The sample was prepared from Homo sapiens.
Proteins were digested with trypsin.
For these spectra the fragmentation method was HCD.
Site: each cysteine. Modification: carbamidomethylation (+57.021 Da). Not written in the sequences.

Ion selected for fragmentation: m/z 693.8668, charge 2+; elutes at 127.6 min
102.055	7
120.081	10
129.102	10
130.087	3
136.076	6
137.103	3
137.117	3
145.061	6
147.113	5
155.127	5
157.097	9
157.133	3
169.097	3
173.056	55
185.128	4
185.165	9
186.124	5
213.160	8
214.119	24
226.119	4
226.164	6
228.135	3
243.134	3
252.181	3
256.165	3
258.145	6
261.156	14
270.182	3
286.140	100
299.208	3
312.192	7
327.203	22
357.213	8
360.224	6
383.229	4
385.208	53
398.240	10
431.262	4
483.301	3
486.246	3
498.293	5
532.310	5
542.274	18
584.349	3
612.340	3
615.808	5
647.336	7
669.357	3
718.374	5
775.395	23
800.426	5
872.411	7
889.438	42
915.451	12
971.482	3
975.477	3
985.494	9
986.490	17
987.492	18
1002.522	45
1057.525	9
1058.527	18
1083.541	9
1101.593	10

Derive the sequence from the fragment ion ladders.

Precursor m/z 693.8668, charge 2+, neutral mass 1385.719 Da.

Here is the y series, read from the C-terminus and starting from water plus a proton (19.018):
y1 147.113: +128.095 = K
y2 261.156: +114.043 = N
y3 360.224: +99.068 = V
y4 431.262: +71.038 = A
y5 532.310: +101.048 = T
y6 647.336: +115.026 = D
y7 718.374: +71.038 = A
y8 775.395: +57.021 = G
y9 889.438: +114.043 = N
y10 1002.522: +113.084 = L/I
y11 1101.593: +99.071 = V
From the last y ion to the intact peptide (MH+): 285.13 = a gap that may be E + R, or V + W (this step gives no order)

b ladder (N-terminus first), start = proton (1.007):
b? 173.056: +172.049 = a gap that may be D + G (this step gives no order)
b? 286.140: +113.084 = L/I
b? 385.208: +99.068 = V
b? 498.293: +113.085 = L/I
b? 612.340: +114.047 = N
b? 669.357: +57.017 = G

Combined: [gap 172.049]LVLNGADTAVNK. These steps give only the mass of each gap. L stands for leucine or isoleucine, which have the same mass.

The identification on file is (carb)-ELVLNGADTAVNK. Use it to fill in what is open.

- (carb)-E: calculated 172.048, observed 172.049
Whole peptide: calculated 1385.715 Da, measured 1385.719.

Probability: 0.99
Fragment annotation: {"imm E": 102.055, "y1-H2O": 129.102, "y1-NH3": 130.087, "a1": 145.061, "y1": 147.113, "b1": 173.056, "int(LV-CO)": 185.165, "int(VN-CO)": 186.124, "int(LV)": 213.160, "int(VN)": 214.119, "int(LN)": 228.135, "a2": 258.145, "y2": 261.156, "b2": 286.140, "int(VLN)": 327.203, "a3": 357.213, "y3": 360.224, "b3": 385.208, "y4": 431.262, "b4": 498.293, "y5": 532.310, "b5": 612.340, "y6": 647.336, "b6": 669.357, "y7": 718.374, "y8": 775.395, "y9-NH3": 872.411, "y9": 889.438, "y10-NH3": 985.494, "y10": 1002.522, "y11": 1101.593}